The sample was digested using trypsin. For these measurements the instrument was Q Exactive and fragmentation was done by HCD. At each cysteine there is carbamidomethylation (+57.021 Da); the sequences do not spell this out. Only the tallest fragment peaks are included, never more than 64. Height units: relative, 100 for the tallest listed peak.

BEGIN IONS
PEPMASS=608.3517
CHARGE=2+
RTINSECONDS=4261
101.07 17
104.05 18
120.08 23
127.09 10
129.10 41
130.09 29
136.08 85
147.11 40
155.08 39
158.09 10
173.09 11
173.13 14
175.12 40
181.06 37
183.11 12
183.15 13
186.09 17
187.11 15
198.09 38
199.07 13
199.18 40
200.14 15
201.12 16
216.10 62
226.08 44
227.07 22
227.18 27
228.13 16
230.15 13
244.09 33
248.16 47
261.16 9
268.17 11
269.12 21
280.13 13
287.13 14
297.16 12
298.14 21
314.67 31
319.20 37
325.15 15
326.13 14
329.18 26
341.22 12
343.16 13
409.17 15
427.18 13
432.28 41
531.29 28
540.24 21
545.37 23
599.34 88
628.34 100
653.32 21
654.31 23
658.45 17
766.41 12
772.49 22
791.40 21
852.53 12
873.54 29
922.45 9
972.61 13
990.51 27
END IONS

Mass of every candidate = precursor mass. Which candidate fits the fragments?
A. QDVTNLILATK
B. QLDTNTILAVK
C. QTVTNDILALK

A, i.e. QDVTNLILATK. A count of matched b and y ions gives 11 for A, 1 for B and 2 for C.

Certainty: 99%
Matched peaks:
- 147.11: y1+
- 248.16: y2+
- 319.20: y3+
- 432.28: y4+
- 545.37: y5+
- 658.45: y6+
- 772.49: y7+
- 873.54: y8+
- 972.61: y9+
- 244.09: b2+
- 343.16: b3+
- 129.10: y1-H2O+
- 130.09: y1-NH3+
- 230.15: y2-H2O+
- 226.08: b2-H2O+
- 227.07: b2-NH3+
- 325.15: b3-H2O+
- 326.13: b3-NH3+
- 427.18: b4-NH3+
- 540.24: b5-H2O+
- 653.32: b6-H2O+
- 654.31: b6-NH3+
- 766.41: b7-H2O+
- 101.07: a1+
- 216.10: a2+
- 599.34: prec-H2O++
- 155.08: int(AT-H2O)
- 173.09: int(AT)
- 173.13: int(VT-CO)
- 183.11: int(VT-H2O)
- 199.18: int(LI-CO)
- 200.14: int(NL-CO)
- 201.12: int(VT)
- 227.18: int(LI)
- 228.13: int(NL)
- 329.18: int(TNL)
- 341.22: int(NLI)